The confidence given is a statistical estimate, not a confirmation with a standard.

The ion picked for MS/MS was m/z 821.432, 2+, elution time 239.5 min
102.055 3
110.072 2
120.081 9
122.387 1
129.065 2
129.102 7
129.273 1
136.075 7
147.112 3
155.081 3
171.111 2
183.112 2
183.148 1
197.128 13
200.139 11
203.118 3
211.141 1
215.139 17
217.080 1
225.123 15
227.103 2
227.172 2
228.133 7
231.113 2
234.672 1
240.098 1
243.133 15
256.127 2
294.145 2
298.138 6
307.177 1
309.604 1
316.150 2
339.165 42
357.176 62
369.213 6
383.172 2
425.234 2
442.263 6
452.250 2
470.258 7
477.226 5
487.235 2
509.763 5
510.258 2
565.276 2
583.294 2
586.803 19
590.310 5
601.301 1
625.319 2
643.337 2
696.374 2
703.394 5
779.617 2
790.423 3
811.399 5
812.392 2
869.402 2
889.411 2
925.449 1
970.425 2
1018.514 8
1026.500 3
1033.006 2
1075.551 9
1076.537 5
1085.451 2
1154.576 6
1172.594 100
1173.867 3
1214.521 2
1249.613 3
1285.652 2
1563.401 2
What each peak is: y1 at 147.112 | y4 at 477.226 | y5 at 590.310 | y6 at 703.394 | y7 at 790.423 | y9 at 1018.514 | y9^2+ at 509.763 | y10 at 1075.551 | y11 at 1172.594 | y11^2+ at 586.803 | y12^2+ at 643.337 | b2 at 243.133 | b3 at 357.176 | b4 at 470.258 | y1-18 at 129.102 | y11-18 at 1154.576 | b2-18 at 225.123 | b3-18 at 339.165 | b4-18 at 452.250 | a1 at 102.055 | a2 at 215.139 | a4 at 442.263 | internal-PG at 155.081 | internal-LP-28 at 183.148 | internal-IN-28 at 200.139 | internal-LP at 211.141 | internal-LI at 227.172 | internal-IN at 228.133 | internal-PGPM at 383.172
Best candidate: EINLPGPMSLIDNTK (high)
PTMs: none | Calculated mass: 1640.8444 Da | Explained intensity: 75% | Backbone bonds with an ion: 10 of 14 | Protein match: Guanylate-binding protein 2 (GBP2, P32456) | Residues: 4-18 | Taxon: Homo sapiens | Neutral mass: 1640.849 Da

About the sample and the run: Source species: Homo sapiens. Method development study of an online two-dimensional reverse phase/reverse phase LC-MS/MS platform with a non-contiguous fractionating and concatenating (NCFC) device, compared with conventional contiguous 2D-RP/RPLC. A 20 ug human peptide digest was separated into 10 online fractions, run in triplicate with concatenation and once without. Sample conditions: fraction: 02. Fragmentation by HCD.